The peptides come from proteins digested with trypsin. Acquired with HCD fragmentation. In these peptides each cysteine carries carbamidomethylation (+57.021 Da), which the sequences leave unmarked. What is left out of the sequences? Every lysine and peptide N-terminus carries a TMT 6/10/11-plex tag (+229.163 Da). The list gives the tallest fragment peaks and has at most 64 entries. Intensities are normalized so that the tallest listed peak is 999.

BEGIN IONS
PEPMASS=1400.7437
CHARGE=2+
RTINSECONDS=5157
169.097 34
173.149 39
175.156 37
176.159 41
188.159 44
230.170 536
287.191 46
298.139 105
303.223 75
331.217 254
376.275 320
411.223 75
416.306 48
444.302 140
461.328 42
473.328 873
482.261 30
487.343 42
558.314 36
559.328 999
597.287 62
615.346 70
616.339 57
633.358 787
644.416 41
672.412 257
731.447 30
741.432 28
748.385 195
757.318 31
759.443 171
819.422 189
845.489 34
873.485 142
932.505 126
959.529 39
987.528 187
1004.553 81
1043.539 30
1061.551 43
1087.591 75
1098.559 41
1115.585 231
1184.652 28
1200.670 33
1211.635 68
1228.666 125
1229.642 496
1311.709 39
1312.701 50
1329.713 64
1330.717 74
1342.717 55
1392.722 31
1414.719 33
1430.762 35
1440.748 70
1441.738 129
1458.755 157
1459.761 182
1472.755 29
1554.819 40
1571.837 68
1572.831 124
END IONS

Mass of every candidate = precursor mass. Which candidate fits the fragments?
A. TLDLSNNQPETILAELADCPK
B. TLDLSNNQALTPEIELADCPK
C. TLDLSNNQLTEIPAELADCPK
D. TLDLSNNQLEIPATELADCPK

C

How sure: near certain
Explained peaks:
| m/z | ion |
|---|---|
| 559.328 | b(3) |
| 473.328 | y(2) |
| 633.358 | y(3) |
| 230.170 | tag ion |
| 1229.642 | y(9) |
| 376.275 | y(1) |
| 672.412 | b(4) |
| 331.217 | b(1) |
| 1115.585 | b(8) |
| 748.385 | y(4) |
| 819.422 | y(5) |
| 987.528 | b(7) |
| 1459.761 | b(11) isotope |
| 759.443 | b(5) |
| 1458.755 | b(11) |
| 873.485 | b(6) |
| 444.302 | b(2) |
| 1441.738 | b(11)-NH3 |
| 932.505 | y(6) |
| 1228.666 | b(9) |
| 1572.831 | b(12) isotope |
| 298.139 | int. PAE |
| 411.223 | int. EIPA |
| 1087.591 | a(8) |
| 303.223 | a(1) |
| 1330.717 | b(10) isotope |
| 615.346 | y(3)-H2O |
| 1440.748 | b(11)-H2O |
| 1571.837 | b(12) |
| 1211.635 | b(9)-NH3 |
| 1329.713 | b(10) |
| 597.287 | int. PAELAD |
| 1342.717 | y(10) |
| 1312.701 | b(10)-NH3 |
| 416.306 | a(2) |
| 1061.551 | y(7) |
| 1098.559 | b(8)-NH3 |
| 644.416 | a(4) |
| 1554.819 | b(12)-NH3 |
| 1311.709 | b(10)-H2O |
| 959.529 | a(7) |
| 1430.762 | a(11) |
| 845.489 | a(6) |
| 169.097 | int. PA |
| 1200.670 | a(9) |
| 482.261 | int. PAELA |
| 1043.539 | y(7)-H2O |
| 731.447 | a(5) |
| 741.432 | b(5)-H2O |